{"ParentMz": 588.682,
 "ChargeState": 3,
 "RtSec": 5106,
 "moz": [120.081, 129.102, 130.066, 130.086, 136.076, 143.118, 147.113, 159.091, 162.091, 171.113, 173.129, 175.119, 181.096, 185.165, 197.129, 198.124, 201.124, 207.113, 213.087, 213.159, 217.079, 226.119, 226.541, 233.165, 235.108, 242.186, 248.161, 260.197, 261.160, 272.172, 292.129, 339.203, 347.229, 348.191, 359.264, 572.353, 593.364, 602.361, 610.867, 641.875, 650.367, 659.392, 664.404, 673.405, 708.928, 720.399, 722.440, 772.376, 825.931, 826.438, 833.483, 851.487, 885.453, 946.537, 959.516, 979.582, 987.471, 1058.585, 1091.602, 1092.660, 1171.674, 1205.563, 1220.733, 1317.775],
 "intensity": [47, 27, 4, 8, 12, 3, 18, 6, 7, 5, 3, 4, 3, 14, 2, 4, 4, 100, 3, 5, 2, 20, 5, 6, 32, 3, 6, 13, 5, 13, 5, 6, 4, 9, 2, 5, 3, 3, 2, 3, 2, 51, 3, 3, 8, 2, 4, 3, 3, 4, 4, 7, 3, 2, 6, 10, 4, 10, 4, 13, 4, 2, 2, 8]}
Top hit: SFLVPQLKEYSLVLK
Confidence in the match: secure, 99%
Modified residues: none
Molecular formula: C85H138N18O22
Calculated mass: 1763.0233 Da
Intensity explained: 76%
Cleavages seen: 11 of 14
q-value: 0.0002
From protein: ABC-type maltose transport systems, permease component (Ferpe_0982, H9UC49)
Order taken from the database: S1-F2, Y10-L12
Fragment matches: {"120.08": "immonium F", "129.10": "y1-H2O", "130.09": "y1-NH3", "136.08": "immonium Y", "147.11": "y1", "173.13": "SL-CO internal", "185.17": "LV-CO internal", "197.13": "VP internal", "198.12": "PQ-CO internal", "201.12": "SL internal", "207.11": "a2", "213.16": "LV internal", "226.12": "PQ internal", "233.17": "FL-CO internal", "235.11": "b2", "242.19": "y2-H2O", "260.20": "y2", "261.16": "FL internal", "339.20": "PQL internal", "348.19": "b3", "359.26": "y3", "610.87": "y10++", "659.39": "y11++", "708.93": "y12++", "722.44": "y6", "833.48": "y7-H2O", "851.49": "y7", "979.58": "y8", "1092.66": "y9", "1220.73": "y10", "1317.78": "y11"}
Probably mixed in: IGFFAHADQIAFVVTK, 3+, precursor 588.65. Ions: b2 171.11, y2 248.16, y3 347.23, y5 593.36, y6 664.40, b9 987.47, y10 1091.60

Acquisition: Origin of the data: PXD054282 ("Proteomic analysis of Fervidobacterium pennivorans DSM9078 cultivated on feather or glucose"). Material from Fervidobacterium pennivorans DSM 9078 was analysed. Conditions of this sample: strain: DSM 9078; genome: CP003260. Proteolytic enzyme: trypsin. Instrument | Orbitrap Exploris 480.